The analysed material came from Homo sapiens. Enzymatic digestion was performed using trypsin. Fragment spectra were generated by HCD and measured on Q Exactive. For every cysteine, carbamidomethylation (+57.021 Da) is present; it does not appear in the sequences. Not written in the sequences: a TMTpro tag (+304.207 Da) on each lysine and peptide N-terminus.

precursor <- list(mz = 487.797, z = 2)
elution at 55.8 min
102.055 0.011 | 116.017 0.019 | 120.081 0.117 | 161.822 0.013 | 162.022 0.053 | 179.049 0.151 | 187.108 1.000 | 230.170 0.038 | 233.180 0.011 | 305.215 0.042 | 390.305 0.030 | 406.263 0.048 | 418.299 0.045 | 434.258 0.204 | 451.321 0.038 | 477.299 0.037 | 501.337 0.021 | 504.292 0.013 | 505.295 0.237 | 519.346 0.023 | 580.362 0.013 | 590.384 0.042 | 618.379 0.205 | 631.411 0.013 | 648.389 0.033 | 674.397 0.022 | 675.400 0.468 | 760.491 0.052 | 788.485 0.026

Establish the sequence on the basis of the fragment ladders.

For the precursor at m/z 487.797 in charge state 2+, the neutral mass is 973.579 Da.

For the b series, read from the N-terminus and start from a proton (1.007):
b1 434.258: +433.251 = E with the terminal +304.21
b2 505.295: +71.037 = A
b3 618.379: +113.084 = L/I
b4 675.400: +57.021 = G
b5 788.485: +113.085 = L/I
Beyond the last b ion, up to the whole peptide (MH+, less water): 168.09 = a gap consistent with A + P

These singly charged ions give only part of the sequence: EALGL(168.09 Da). L stands for leucine or isoleucine, which have the same mass.

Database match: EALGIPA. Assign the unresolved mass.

- PA: calculated 168.090, observed 168.09
Peptide mass: 973.577 Da (calculated).

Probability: 0.95
Matched peaks: 187.108 = y2+ | 434.258 = b1+ | 505.295 = b2+ | 618.379 = b3+ | 675.400 = b4+ | 788.485 = b5+ | 406.263 = a1+ | 477.299 = a2+ | 590.384 = a3+ | 760.491 = a5+ | 102.055 = imm. E | 305.215 = intact tag